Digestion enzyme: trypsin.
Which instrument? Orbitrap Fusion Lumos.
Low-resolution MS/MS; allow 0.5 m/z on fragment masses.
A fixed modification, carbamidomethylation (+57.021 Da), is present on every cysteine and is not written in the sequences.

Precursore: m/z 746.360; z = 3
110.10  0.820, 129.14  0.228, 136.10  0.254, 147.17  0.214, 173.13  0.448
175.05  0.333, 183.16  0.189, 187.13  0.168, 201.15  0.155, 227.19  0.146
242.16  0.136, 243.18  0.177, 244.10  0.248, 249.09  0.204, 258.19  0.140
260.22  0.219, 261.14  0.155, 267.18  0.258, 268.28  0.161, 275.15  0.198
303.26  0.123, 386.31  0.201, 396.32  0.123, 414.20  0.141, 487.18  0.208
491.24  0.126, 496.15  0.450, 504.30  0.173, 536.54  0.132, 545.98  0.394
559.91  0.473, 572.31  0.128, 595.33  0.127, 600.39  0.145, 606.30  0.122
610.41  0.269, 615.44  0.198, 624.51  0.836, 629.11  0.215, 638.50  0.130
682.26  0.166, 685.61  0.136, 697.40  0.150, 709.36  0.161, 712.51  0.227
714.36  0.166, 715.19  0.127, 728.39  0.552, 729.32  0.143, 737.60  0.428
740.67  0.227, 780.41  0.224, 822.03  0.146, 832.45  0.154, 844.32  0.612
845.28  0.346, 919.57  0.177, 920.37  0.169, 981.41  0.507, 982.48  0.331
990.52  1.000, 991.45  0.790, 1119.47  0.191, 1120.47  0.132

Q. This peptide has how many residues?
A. The peptide has 18 residues.

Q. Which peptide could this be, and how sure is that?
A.
1) FRDYFDHHEPIANVPSHR | confident

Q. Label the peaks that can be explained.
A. y9 at 990.52, b9(2+) at 624.51, H immonium at 110.10, y9+i at 991.45, b6 at 844.32, b7 at 981.41, b8(2+) at 559.91, y4 at 496.15, b6+i at 845.28, y1 at 175.05, b7+i at 982.48, Y immonium at 136.10, p-18(3+) at 740.67, y7 at 780.41, y11(2+) at 629.11, b9-18(2+) at 615.44, y10 at 1119.47, y6 at 709.36, y12(2+) or y17(3+) at 697.40, b13(2+) at 822.03, y10+i at 1120.47, y5 at 595.33, b7(2+) at 491.24